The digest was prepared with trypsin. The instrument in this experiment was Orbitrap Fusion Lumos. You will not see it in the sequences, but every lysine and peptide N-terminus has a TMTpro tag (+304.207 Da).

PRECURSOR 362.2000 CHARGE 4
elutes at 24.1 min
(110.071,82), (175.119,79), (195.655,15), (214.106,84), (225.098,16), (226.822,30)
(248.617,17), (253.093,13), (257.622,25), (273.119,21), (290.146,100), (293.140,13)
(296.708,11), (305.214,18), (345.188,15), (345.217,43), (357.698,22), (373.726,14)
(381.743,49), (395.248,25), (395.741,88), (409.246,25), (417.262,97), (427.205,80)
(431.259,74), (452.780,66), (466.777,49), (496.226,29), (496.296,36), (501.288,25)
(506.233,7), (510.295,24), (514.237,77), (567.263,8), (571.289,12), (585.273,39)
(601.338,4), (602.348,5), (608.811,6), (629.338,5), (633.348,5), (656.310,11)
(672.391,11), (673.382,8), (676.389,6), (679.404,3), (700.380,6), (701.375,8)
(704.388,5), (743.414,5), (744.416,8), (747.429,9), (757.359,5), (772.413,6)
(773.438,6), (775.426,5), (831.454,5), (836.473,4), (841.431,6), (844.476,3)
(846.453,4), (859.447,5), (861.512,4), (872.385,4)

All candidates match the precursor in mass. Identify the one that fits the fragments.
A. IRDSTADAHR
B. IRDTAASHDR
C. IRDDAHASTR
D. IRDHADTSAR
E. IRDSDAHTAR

B.

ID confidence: 99%
Fragment ions: y1 at 175.119, y2 at 290.146, y3 at 427.205, y3(2+) at 214.106, y4 at 514.237, y4(2+) at 257.622, y5 at 585.273, y5(2+) at 293.140, y6 at 656.310, y7 at 757.359, y8 at 872.385, b3(2+) at 345.217, b4(2+) at 395.741, b5 at 861.512, b5(2+) at 431.259, b6(2+) at 466.777, b7(2+) at 510.295, y2-NH3 at 273.119, y4-H2O at 496.226, y4-H2O(2+) at 248.617, y5-H2O at 567.263, y9-NH3(2+) at 506.233, b5-NH3 at 844.476, b7-H2O(2+) at 501.288, prec-H2O(4+) at 357.698, int. SH at 225.098, int. HD at 253.093, imm. H at 110.071, tag ion at 305.214